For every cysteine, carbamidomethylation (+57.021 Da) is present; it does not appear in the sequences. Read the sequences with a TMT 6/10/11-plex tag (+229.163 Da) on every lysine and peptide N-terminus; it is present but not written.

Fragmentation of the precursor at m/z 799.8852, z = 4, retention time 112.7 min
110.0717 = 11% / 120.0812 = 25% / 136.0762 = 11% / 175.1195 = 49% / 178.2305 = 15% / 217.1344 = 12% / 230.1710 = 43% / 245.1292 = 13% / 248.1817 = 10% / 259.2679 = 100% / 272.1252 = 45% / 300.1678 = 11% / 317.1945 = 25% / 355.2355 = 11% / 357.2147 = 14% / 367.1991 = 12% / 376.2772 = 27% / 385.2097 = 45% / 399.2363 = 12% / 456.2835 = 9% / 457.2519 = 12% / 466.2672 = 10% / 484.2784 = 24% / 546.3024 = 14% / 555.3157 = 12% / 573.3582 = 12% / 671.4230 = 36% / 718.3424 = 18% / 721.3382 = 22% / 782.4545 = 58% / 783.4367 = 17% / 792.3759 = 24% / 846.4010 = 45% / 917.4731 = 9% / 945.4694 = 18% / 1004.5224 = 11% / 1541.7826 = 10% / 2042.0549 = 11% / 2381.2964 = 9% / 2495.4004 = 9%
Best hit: ACAGEAGVPFFSISGSDFVEM(+15.99)FVGVGASR (confidence 60%)
Annotation:
ion	m/z
immonium F	120.0812
y1	175.1195
tag ion	230.1710
y6	546.3024
b5	718.3424
b7	846.4010
a8	917.4731
b8	945.4694
y10-64	1004.5224

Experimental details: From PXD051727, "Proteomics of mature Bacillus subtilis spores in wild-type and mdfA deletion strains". Sample organism: Bacillus subtilis PY79. Sample details: strain: PY79; material: mature spores; extract: high pH reversed-phase peptide fraction; fraction: 6. Proteins were digested with trypsin. The spectra were recorded on Orbitrap Fusion.